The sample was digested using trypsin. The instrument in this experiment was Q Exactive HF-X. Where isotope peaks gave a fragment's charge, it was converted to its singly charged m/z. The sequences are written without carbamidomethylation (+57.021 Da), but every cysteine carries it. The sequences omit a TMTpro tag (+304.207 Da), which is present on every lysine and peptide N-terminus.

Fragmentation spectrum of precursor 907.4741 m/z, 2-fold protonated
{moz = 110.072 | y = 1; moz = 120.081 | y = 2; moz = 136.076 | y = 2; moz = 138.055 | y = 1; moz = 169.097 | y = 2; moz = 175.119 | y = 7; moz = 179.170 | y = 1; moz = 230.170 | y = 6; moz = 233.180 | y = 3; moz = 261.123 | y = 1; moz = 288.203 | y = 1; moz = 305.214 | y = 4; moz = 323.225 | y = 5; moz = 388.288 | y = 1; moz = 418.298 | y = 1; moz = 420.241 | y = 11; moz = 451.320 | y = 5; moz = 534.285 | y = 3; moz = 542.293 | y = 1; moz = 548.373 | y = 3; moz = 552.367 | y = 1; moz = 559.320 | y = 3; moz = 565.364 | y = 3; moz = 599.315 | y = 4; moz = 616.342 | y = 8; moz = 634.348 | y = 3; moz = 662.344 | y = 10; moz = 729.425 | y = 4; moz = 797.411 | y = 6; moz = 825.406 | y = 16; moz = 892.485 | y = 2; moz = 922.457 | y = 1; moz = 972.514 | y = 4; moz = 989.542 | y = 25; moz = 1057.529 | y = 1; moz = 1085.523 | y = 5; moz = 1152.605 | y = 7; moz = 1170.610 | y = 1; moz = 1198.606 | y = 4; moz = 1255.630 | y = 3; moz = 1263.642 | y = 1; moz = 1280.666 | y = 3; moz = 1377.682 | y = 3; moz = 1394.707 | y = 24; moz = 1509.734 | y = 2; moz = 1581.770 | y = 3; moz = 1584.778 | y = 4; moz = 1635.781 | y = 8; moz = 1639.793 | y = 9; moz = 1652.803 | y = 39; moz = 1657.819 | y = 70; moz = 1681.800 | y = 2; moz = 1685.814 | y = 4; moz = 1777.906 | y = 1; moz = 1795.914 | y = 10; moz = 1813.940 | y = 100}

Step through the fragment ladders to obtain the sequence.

The neutral mass is 1812.934 Da for the 2+ precursor at m/z 907.4741.

y series (read from the C-terminus; start 19.018, water plus a proton):
y1 175.119: +156.101 = R
y2 288.203: +113.084 = L/I
y(n) 559.320: +271.117 = maybe D + R; order not shown
y(n) 616.342: +57.022 = G
y(n) 729.425: +113.083 = L/I
y(n) 892.485: +163.060 = Y
y(n) 989.542: +97.057 = P
y(n) 1152.605: +163.063 = Y
y(n) 1280.666: +128.061 = Q
y(n) 1394.707: +114.041 = N
Subtract the last y ion from the whole peptide (MH+): 419.23 = D with the terminal +304.21

b ions: N-terminus first, starting mass one proton (1.007):
b1 420.241: +419.234 = D with the terminal +304.21
b2 534.285: +114.044 = N
b3 662.344: +128.059 = Q
b4 825.406: +163.062 = Y
b5 922.457: +97.051 = P
b6 1085.523: +163.066 = Y
b7 1198.606: +113.083 = L/I
b8 1255.630: +57.024 = G

Sequence with mass gaps: DNQYPYLG[gap 271.117]LR. Leu and Ile weigh the same, so both are written L.

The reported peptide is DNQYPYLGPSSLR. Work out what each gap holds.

PSS accounts for the 271.117 gap (calc. 271.117).
The peptide's calculated mass is 1812.933 Da.

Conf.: firm, 99%
Peak labels: 175.119 = y1, 288.203 = y2, 559.320 = y5, 616.342 = y6, 729.425 = y7, 892.485 = y8, 989.542 = y9, 1152.605 = y10, 1280.666 = y11, 1394.707 = y12, 420.241 = b1, 534.285 = b2, 662.344 = b3, 825.406 = b4, 922.457 = b5, 1085.523 = b6, 1198.606 = b7, 1255.630 = b8, 542.293 = y5-NH3, 599.315 = y6-NH3, 972.514 = y9-NH3, 1263.642 = y11-NH3, 1377.682 = y12-NH3, 634.348 = a3, 797.411 = a4, 1057.529 = a6, 1170.610 = a7, 1813.940 = prec, 136.076 = imm Y, 305.214 = tag ion